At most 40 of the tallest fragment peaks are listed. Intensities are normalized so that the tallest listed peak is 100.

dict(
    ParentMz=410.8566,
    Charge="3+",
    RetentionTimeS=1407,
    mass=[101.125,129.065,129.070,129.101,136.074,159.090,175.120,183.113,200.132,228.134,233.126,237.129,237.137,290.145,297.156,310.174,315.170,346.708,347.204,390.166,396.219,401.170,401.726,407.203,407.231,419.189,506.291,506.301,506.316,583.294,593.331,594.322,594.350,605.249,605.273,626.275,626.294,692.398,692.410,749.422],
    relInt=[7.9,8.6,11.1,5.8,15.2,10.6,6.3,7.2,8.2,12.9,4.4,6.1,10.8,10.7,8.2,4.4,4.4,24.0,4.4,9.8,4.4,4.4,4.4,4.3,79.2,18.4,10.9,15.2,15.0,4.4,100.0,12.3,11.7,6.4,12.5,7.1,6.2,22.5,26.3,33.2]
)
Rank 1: VHPEYWEDR
ID confidence: 0.99
Also possible: none
Mods: none
Precursor error: +1.2 ppm
Bond coverage: 5 of 8
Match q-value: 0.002
Neutral mass: 1229.548 Da
Stretches of unproven order: V1-H2, P3-Y5
Marked peaks: {"419.189": "y3", "136.074": "imm Y", "605.273": "y4", "237.137": "b2", "290.145": "y2", "159.090": "imm W", "175.120": "y1", "626.294": "b5", "401.170": "y3-H2O"}

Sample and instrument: Sample: Vitis vinifera. Experimental condition: material: leaf apoplastic fluid; extract: apoplastic proteins, methanol/ammonium acetate precipitated, in-gel trypsin digest. Digest: trypsin. Data were collected on TripleTOF 6600.